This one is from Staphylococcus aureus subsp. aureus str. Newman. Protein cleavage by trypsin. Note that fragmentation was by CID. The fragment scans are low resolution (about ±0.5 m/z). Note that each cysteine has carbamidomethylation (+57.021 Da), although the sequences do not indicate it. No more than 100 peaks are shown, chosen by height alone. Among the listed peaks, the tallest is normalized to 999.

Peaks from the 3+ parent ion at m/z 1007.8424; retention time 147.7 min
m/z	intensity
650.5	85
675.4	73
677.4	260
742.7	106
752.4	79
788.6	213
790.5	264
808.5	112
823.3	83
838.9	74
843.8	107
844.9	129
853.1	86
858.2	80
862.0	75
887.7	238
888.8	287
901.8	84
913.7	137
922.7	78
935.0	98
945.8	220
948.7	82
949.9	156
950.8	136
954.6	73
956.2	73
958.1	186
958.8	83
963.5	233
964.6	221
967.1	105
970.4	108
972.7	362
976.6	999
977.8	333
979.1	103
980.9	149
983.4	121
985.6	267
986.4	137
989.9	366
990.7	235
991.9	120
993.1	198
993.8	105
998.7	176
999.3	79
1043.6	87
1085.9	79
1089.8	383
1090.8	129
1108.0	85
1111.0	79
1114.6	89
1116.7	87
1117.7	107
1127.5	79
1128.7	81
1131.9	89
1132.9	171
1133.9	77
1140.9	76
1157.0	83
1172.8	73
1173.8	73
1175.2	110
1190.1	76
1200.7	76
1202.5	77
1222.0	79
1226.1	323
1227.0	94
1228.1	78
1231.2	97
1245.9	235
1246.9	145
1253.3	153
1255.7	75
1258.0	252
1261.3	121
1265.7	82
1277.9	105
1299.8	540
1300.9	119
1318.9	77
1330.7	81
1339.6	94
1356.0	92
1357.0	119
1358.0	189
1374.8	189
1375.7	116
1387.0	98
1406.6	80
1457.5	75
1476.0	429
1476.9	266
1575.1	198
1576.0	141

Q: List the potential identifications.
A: ATNTLATQFALNSFNQPIIWLCGGLDR
Estimated confidence: firm
Not ruled out: n/a

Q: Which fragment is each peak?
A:
ion	m/z
y11^2+	650.5
y6	677.4
y7	790.5
b16^2+	862.0
y15^2+	888.8
y16^2+	945.8
b9	948.7
b18^2+	967.1
y8	976.6
y8 isotope	977.8
y9	1089.8
y9 isotope	1090.8
b20^2+	1116.7
y20^2+	1175.2
y21^2+	1226.1
b22^2+	1253.3
y22^2+	1261.3
y11	1299.8
y11 isotope	1300.9
b25-H2O^2+	1358.0
y26^2+	1476.0

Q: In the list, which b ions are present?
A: b9, b16, b18, b20 and b22.